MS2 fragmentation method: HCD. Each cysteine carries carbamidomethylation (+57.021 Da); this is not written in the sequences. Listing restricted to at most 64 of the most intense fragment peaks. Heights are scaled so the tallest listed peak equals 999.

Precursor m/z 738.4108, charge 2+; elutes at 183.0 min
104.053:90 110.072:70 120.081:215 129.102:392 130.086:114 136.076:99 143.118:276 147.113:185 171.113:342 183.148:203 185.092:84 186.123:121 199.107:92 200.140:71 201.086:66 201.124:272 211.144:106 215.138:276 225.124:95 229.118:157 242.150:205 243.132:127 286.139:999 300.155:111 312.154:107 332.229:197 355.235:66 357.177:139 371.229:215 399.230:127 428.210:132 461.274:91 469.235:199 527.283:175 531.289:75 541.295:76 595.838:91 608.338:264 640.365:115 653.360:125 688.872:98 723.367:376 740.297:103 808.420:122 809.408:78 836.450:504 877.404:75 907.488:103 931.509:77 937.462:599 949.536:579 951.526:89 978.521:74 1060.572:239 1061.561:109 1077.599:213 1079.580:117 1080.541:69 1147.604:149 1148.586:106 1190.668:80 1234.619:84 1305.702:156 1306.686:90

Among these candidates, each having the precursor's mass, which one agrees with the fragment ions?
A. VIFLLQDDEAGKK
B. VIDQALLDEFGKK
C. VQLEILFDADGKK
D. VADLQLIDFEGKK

Choose D, VADLQLIDFEGKK.

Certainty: 0.99
Ions assigned: 286.139: b3, 949.536: y8, 836.450: y7, 129.102: y1-H2O, 723.367: y6, 171.113: b2, 143.118: a2, 201.124: DL-CO internal, 608.338: y5, 1060.572: y9-NH3, 120.081: Imm-F, 1077.599: y9, 242.150: LQ internal, 332.229: y3, 147.113: y1, 527.283: b5, 229.118: DL internal, 1305.702: y11, 357.177: DLQ internal, 653.360: y11++, 186.123: GK internal, 640.365: b6, 130.086: y1-NH3, 300.155: ADL internal, 688.872: y12++, 595.838: y10++, 461.274: y4, 1190.668: y10, 355.235: LQL internal